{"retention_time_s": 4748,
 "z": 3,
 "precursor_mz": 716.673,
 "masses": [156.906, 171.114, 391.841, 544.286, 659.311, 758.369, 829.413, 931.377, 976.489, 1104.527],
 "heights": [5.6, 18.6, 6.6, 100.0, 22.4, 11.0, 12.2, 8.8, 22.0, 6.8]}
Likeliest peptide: AVGVDTGGC[+57.0215]NIQFAVDPTNGR
Confidence: 90%
Mods: carbamidomethylation on C9 | Calculated monoisotopic mass: 2147.0066 Da | Intensity explained: 94% | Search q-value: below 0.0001 | Precursor neutral mass: 2146.997 Da
Annotation: 171.114 -> b2, 544.286 -> y5, 659.311 -> y6, 758.369 -> y7, 829.413 -> y8, 931.377 -> b10, 976.489 -> y9, 1104.527 -> y10

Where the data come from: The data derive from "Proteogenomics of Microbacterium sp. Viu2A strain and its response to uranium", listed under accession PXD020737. The sample analysed here came from Microbacterium sp. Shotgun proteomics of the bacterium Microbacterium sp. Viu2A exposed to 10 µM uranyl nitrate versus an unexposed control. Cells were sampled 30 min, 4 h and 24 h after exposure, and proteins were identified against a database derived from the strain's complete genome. The sample: strain: Viu2A. The enzyme used for digestion was trypsin. The peptides were measured on Q Exactive HF.